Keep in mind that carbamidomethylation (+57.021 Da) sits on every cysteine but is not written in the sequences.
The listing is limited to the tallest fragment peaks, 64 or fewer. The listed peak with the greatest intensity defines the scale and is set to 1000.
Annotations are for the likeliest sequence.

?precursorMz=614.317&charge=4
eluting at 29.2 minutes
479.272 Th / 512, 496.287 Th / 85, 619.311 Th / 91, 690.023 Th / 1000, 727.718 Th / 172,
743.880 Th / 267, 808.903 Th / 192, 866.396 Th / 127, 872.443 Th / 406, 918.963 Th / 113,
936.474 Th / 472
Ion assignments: 479.272 = y7^2+ | 743.880 = y12^2+ | 872.443 = y14^2+ | 936.474 = y15^2+ | 690.023 = y17^3+ | 727.718 = y18^3+
Leading candidate: TGDLPVQKEGEEVDYRNVLHR
Match probability: 0.90
Mods: none; Formula: C105H168N32O36; Monoisotopic mass: 2453.2299 Da; Bonds covered: 6 of 20

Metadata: Biological source: Arabidopsis thaliana. Recorded for this sample: strain: Col-0; time: 2.5 weeks growth; medium: soil, 16 hour photoperiod. Digest: trypsin. The mass spectrometer used for acquisition was Q Exactive.